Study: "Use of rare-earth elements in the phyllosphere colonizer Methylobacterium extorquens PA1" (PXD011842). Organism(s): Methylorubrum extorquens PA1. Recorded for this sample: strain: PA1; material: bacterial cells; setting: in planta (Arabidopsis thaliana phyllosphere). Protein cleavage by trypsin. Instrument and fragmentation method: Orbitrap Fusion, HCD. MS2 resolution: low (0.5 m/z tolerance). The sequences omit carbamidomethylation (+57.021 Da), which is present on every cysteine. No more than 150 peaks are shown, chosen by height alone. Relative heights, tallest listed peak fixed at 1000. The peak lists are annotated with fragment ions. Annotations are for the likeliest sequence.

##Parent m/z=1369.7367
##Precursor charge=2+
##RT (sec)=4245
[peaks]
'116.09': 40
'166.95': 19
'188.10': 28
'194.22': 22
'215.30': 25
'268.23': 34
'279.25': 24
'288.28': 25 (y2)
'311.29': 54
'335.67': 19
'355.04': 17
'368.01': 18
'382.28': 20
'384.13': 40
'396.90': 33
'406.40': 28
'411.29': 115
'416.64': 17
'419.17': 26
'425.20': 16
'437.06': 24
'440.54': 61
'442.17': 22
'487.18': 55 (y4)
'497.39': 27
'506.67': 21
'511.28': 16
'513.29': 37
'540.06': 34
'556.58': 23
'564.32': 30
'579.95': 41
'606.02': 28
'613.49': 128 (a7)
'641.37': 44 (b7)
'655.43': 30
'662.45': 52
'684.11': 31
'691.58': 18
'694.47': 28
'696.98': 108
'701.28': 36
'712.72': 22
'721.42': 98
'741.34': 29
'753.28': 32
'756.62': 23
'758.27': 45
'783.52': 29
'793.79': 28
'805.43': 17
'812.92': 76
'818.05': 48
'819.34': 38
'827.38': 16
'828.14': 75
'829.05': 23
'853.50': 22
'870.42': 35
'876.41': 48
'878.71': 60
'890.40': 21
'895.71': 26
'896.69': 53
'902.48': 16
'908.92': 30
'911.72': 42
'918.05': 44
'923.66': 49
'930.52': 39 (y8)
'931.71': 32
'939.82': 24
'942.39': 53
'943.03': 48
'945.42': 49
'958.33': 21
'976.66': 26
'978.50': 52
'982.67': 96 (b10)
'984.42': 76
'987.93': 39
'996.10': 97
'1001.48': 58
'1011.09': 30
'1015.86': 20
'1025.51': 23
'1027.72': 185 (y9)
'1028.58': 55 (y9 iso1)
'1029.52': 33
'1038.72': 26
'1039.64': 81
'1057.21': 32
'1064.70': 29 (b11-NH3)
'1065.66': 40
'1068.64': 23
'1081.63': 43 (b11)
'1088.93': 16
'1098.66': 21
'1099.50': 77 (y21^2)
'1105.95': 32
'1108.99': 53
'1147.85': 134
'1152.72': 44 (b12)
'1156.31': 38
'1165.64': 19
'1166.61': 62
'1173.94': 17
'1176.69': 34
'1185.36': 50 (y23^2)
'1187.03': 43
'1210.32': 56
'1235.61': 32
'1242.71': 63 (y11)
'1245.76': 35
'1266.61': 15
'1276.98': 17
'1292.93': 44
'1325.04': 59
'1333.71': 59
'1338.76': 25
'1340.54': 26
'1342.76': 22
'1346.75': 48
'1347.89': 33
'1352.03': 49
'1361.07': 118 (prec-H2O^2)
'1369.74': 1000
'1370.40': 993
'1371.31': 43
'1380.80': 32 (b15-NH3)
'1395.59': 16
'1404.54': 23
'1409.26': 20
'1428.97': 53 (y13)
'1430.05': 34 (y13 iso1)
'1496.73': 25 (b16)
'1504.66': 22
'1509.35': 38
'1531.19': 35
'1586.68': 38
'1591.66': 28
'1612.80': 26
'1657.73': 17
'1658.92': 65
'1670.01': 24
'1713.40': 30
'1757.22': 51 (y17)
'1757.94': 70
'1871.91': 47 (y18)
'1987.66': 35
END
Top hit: GIAQGDVILDVAGTSVSKPSEVQAQIR (0.99)
Mods: none
Calculated monoisotopic mass: 2737.4610 Da
Error: -0.8 ppm
Intensity explained: 16%
Bond coverage: 13 of 26
Observed mass: 2737.459 Da
Order not shown by the fragments: G1-Q4, G5-D6, G13-T14, S15-V16, S17-K18, S20-Q23, A24-Q25, I26-R27